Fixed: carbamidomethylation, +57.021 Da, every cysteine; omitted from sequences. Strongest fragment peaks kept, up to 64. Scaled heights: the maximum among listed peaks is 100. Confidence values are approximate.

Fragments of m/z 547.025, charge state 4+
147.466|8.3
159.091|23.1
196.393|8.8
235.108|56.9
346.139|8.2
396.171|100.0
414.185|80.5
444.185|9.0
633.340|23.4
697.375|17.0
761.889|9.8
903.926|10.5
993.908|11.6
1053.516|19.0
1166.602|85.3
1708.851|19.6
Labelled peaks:
1166.602	y9+
235.108	a2+
633.340	y10++
159.091	W immonium
1708.851	y13+
1053.516	y8+
697.375	y11++
761.889	y12++
444.185	int WEQ
346.139	b3-H2O+
Sequences that fit:
1. DFTLWEQVLNEENVHRR (0.90)
Modifications: none
Formula: C96H145N29O30
Monoisotopic mass: 2184.0712 Da
Bonds covered: 6 of 16
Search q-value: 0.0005
Taxon: Caenorhabditis elegans
Order not fixed by the main ion series: D1-L4, N10-R17

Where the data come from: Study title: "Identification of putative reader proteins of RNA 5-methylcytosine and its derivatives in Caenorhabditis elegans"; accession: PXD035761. The sample analysed here came from Caenorhabditis elegans. Sample conditions: material: whole worm lysate, RNA bait pulldown; time: gravid adult; medium: NGM plates with E. coli HB101. The peptides come from proteins digested with trypsin. The experiment used Q Exactive as its mass spectrometer. The peak lists were processed by MaxQuant, which moves fragments of known charge to their 1+ m/z.